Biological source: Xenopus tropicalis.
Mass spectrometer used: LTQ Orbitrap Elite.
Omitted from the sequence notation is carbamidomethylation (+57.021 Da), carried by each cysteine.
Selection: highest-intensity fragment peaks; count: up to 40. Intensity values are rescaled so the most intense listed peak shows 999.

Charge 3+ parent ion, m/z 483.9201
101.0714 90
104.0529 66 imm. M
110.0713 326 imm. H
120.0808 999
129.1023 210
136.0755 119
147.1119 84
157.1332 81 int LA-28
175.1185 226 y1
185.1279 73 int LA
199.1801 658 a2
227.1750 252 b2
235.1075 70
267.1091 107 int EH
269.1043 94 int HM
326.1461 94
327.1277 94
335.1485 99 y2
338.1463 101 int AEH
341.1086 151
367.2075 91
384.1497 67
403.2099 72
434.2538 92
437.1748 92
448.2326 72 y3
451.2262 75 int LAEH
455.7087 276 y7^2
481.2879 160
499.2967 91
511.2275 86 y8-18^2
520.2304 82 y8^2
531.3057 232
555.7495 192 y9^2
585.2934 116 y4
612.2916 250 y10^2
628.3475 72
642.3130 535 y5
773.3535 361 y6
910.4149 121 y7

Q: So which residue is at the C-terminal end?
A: Arginine [R].

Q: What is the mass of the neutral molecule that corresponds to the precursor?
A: That works out to 1448.738 Da: (m/z − 1.00728) × 3.

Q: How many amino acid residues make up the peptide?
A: Peptide length = 12 residues.

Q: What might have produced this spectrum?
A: LLLAEHMGHLCR
Match confidence: 99%

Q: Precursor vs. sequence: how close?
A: Error +0.3 ppm vs. calculated m/z 483.9200.

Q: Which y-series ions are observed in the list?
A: y1, y2, y3, y4, y5, y6, y7, y8, y9 and y10.

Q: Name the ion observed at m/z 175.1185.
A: m/z 175.1185 = y1; the last residue (R), charge 1+.